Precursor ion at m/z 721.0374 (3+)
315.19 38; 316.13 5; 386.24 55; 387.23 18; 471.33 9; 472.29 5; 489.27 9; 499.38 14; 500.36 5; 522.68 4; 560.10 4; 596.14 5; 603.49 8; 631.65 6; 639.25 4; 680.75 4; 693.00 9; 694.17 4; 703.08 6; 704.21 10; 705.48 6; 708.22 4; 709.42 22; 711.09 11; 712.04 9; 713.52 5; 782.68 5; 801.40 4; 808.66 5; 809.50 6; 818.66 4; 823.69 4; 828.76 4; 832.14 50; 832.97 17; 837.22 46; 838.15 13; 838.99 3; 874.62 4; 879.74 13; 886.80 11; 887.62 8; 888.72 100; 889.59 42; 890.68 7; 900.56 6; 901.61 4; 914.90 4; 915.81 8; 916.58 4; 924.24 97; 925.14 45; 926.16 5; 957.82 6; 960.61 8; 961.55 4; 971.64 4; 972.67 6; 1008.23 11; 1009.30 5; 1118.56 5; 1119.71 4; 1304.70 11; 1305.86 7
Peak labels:
ion	m/z
y(3) +PAK	315.19
y(4) +A	386.24
y(5) +I	499.38
y(7) +DV	713.52
y(16)(2+)	808.66
y(17)(2+) +G	837.22
y(18)(2+) +V	886.80
b(4)	489.27
b(8)	801.40
b(9) +V	900.56
b(10) +A	971.64
b(11) +F	1118.56
b(12)(2+) +S	603.49
b(16)(2+)	832.14
b(17)(2+) +I	888.72
b(18)(2+) +A	924.24
b(19)(2+) +P	972.67
b(20)(2+) +A	1008.23
b(4)-H2O	471.33
b(17)-H2O(2+)	879.74
y(4) 13C	387.23
y(5) 13C	500.36
b(9) 13C	901.61
b(11) 13C	1119.71
Best match: ELFVGPSAVAFSNEDVIAPAK, strong
Modifications: none
Precursor mass error: -9.2 ppm
Intensity explained: 61%
Cleavages seen: 14 of 20
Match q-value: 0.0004
From protein: Large ribosomal subunit protein uL10 (rplJ, Q8E4M6)
Taxon: Streptococcus agalactiae
Measured neutral mass: 2160.090 Da
Stretches of unproven order: E1-F3, P6-A8, N13-E14, D15-V16

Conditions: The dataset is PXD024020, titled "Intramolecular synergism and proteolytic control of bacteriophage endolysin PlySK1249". The study covers Streptococcus agalactiae FSL S3-026 and Streptococcus dysgalactiae subsp. equisimilis SK1249. Peptidoglycan digests were filtered (5 kDa) and C18-desalted; gel bands and FASP-digested fractions were trypsin-digested. Nano-LC C18 reversed phase, data-dependent HCD on Q Exactive Plus or Orbitrap Fusion. The protease here was trypsin. Expect fragment mass errors of up to 0.5 m/z.